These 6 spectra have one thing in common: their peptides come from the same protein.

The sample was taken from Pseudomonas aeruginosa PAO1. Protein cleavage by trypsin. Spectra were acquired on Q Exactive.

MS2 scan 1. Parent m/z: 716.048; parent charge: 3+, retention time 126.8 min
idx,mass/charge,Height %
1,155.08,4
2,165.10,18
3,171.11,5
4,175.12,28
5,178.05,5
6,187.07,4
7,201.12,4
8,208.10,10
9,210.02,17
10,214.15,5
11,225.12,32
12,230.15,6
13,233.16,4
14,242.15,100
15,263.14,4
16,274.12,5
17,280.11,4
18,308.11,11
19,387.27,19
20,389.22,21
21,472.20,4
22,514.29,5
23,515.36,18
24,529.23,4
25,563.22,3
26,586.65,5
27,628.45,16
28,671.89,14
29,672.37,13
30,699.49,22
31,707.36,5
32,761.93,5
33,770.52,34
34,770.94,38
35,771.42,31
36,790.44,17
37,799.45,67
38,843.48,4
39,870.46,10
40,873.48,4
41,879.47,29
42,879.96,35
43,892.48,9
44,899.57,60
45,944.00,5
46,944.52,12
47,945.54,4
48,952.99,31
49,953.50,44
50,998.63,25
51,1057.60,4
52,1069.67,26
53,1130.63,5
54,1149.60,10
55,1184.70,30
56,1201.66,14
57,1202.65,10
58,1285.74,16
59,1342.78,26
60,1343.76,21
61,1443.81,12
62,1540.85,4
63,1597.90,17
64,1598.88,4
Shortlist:
1) IQFC[Carbamidomethyl]GPTGTDAVEAALKLVR: almost certain, 99%
Fragment annotation: y1 175.12, y3 387.27, y4 515.36, y5 628.45, y6 699.49, y7 770.52, y8 899.57, y9 998.63, y10 1069.67, y11 1184.70, y12 1285.74, y13 1342.78, y13++ 671.89, y14 1443.81, y15 1540.85, y15++ 770.94, y16 1597.90, y16++ 799.45, y17++ 879.47, y17+++ 586.65, y18++ 952.99, b2 242.15, b3 389.22, y15-H2O++ 761.93, y16-H2O++ 790.44, y17-H2O++ 870.46, y18-H2O++ 944.00, b2-NH3 225.12, a2 214.15, internal GP 155.08, internal AV 171.11, internal DA 187.07, internal FC[Carbamidomethyl]-CO 280.11, internal FC[Carbamidomethyl] 308.11, internal PTGTD 472.20, y17++ iso1 879.96, y18++ iso1 953.50

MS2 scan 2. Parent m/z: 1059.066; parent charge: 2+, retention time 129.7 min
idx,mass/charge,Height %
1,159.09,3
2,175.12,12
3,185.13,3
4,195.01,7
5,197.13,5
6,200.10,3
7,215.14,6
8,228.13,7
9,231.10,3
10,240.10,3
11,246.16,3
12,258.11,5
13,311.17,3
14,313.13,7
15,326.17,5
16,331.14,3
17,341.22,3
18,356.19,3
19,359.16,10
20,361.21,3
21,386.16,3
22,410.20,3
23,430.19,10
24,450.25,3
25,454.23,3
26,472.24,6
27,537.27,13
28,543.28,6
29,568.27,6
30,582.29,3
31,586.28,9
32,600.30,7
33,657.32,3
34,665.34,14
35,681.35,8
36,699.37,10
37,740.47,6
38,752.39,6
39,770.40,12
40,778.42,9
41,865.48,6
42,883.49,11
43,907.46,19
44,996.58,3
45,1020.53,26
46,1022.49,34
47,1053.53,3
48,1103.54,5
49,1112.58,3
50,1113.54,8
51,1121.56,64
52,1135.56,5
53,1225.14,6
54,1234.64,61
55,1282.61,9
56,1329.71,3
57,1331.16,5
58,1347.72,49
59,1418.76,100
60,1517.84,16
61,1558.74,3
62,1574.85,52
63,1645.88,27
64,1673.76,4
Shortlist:
1) ITEQAGVALIVDEIQSGFAR: almost certain, 99%
Fragment annotation: y1 175.12, y2 246.16, y4 450.25, y5 537.27, y6 665.34, y7 778.42, y8 907.46, y9 1022.49, y10 1121.56, y11 1234.64, y12 1347.72, y13 1418.76, y14 1517.84, y15 1574.85, y16 1645.88, b2 215.14, b4 472.24, b5 543.28, b6 600.30, b7 699.37, b8 770.40, b9 883.49, b10 996.58, y10-H2O 1103.54, y12-H2O 1329.71, b2-H2O 197.13, b3-H2O 326.17, b4-H2O 454.23, b6-H2O 582.29, b7-H2O 681.35, b8-H2O 752.39, b9-H2O 865.48, internal AL 185.13, internal QA 200.10, internal AGV 228.13, internal TE 231.10, internal EQ-H2O 240.10, internal EQ 258.11, internal GVAL 341.22, internal QAGV 356.19, internal TEQ 359.16, internal EQAG 386.16, internal TEQA 430.19

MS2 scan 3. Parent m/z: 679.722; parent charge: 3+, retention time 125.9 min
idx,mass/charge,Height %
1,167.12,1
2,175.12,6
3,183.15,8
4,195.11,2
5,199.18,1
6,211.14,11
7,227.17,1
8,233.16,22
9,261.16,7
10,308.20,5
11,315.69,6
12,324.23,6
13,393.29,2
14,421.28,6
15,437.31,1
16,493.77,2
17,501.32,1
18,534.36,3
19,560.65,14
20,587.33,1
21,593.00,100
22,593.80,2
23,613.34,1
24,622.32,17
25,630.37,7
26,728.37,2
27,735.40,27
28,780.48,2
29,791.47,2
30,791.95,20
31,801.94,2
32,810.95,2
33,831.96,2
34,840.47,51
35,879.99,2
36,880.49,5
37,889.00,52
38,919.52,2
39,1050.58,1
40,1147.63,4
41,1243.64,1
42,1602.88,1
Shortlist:
1) FLPPLIIGAEQIDEVARR: almost certain, 99%
Fragment annotation: y1 175.12, y4 501.32, y5 630.37, y5++ 315.69, y8++ 493.77, y11 1243.64, y11++ 622.32, y13++ 735.40, y14++ 791.95, y15++ 840.47, y15+++ 560.65, y16++ 889.00, y16+++ 593.00, b2 261.16, y5-NH3 613.34, y6-NH3 728.37, y15-NH3++ 831.96, y16-H2O++ 879.99, y16-NH3++ 880.49, a2 233.16, internal PP-CO 167.12, internal LP-CO 183.15, internal PP 195.11, internal LI-CO 199.18, internal LP 211.14, internal LI 227.17, internal LPP 308.20, internal PLI 324.23, internal LPPL 421.28, internal PLII 437.31, internal PPLII 534.36

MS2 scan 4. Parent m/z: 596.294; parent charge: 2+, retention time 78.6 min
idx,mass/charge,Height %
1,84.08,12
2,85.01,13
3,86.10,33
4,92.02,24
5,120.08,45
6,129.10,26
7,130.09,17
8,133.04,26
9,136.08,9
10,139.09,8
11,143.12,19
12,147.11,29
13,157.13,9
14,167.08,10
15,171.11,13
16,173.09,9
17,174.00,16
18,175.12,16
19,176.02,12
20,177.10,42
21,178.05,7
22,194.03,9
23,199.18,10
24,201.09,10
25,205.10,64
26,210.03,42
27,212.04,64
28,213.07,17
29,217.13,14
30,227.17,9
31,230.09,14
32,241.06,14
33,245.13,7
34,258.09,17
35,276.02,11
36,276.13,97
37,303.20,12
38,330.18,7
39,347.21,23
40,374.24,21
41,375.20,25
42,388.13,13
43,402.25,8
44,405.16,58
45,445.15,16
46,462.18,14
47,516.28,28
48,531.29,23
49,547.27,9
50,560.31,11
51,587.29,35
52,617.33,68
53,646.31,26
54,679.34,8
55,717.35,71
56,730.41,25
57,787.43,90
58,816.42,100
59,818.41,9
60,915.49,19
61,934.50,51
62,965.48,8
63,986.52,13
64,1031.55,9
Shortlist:
1) C[Carbamidomethyl]PFGLGGEAGVK: almost certain, 99%
Fragment annotation: y1 147.11, y3 303.20, y4 374.24, y6 560.31, y7 617.33, y8 730.41, y9 787.43, y10 934.50, y11 1031.55, y11++ 516.28, b2 258.09, b3 405.16, b4 462.18, y1-H2O 129.10, y1-NH3 130.09, a1 133.04, a2 230.09, precursor-H2O++ 587.29, internal FGLG 375.20, Imm-K-NH3 84.08, Imm-L/I 86.10, Imm-F 120.08

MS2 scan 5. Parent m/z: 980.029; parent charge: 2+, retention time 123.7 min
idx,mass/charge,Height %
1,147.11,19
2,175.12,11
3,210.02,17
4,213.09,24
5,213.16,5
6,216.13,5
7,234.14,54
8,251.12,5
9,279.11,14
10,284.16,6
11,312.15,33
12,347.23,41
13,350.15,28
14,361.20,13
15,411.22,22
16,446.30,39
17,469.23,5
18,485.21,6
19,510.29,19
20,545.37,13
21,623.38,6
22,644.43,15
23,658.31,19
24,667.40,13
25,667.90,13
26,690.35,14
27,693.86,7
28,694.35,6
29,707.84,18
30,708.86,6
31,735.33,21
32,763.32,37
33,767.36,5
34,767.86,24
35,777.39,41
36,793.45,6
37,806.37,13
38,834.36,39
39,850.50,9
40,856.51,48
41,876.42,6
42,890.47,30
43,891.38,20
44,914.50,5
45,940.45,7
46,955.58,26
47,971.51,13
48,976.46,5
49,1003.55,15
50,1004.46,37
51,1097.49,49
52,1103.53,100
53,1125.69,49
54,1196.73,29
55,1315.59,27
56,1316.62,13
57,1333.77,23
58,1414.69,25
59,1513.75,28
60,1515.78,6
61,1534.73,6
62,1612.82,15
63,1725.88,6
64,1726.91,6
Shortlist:
1) MFAFEHAGIVPDVVVLSK: almost certain, 99%
Fragment annotation: y1 147.11, y2 234.14, y3 347.23, y4 446.30, y5 545.37, y6 644.43, y8 856.51, y9 955.58, y11 1125.69, y12 1196.73, y13 1333.77, y13++ 667.40, y17++ 914.50, b2 279.11, b3 350.15, b6 763.32, b7 834.36, b8 891.38, b9 1004.46, b10 1103.53, b12 1315.59, b12++ 658.31, b13 1414.69, b13++ 707.84, b14 1513.75, b15 1612.82, b16 1725.88, y2-H2O 216.13, a2 251.12, a6 735.33, a7 806.37, a9 976.46, precursor-NH3++ 971.51, internal PD 213.09, internal IV 213.16, internal VPD 312.15, internal VPDV 411.22, internal AFEH 485.21, internal PDVVV 510.29, internal PDVVVL 623.38, y13++ iso1 667.90

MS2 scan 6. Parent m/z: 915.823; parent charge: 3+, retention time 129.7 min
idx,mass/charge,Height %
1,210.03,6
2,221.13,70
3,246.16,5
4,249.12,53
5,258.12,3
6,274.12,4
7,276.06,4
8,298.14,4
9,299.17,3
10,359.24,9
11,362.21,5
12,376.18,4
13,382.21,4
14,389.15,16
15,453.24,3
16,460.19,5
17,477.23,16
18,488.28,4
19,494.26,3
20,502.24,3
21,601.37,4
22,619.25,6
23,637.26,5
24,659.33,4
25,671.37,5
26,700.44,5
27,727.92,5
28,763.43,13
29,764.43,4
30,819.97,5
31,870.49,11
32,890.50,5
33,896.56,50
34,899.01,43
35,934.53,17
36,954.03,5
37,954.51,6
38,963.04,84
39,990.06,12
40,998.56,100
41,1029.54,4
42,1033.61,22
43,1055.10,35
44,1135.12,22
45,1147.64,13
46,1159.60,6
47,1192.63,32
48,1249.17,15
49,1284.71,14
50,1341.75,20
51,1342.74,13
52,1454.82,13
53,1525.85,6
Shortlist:
1) TFIDC[Carbamidomethyl]LAGAGTLALGHNHPVVIEAIR: almost certain, 99%
Fragment annotation: y3 359.24, y4 488.28, y5 601.37, y6 700.44, y8 896.56, y9 1033.61, y11 1284.71, y12++ 671.37, y13 1454.82, y13++ 727.92, y14 1525.85, y14++ 763.43, y15++ 819.97, y16++ 870.49, y17++ 899.01, y18++ 934.53, y19++ 963.04, y20++ 998.56, y21++ 1055.10, y22++ 1135.12, y23++ 1192.63, y24++ 1249.17, b2 249.12, b3 362.21, b4 477.23, b5 637.26, y17-NH3++ 890.50, y19-H2O++ 954.03, b5-H2O 619.25, a2 221.13, internal C[Carbamidomethyl]L 274.12, internal DC[Carbamidomethyl] 276.06, internal FID 376.18, internal IDC[Carbamidomethyl] 389.15, internal DC[Carbamidomethyl]LA 460.19

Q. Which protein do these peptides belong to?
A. L-2,4-diaminobutyrate:2-ketoglutarate 4-aminotransferase, PvdH (pvdH, Q9I168).

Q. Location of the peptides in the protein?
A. TFIDCLAGAGTLALGHNHPVVIEAIR (68-93), IQFCGPTGTDAVEAALKLVR (133-152), CPFGLGGEAGVK (206-217), ITEQAGVALIVDEIQSGFAR (265-284), MFAFEHAGIVPDVVVLSK (288-305), FLPPLIIGAEQIDEVARR (441-458).

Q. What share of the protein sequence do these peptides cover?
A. A total of 114 of 469 residues (24%).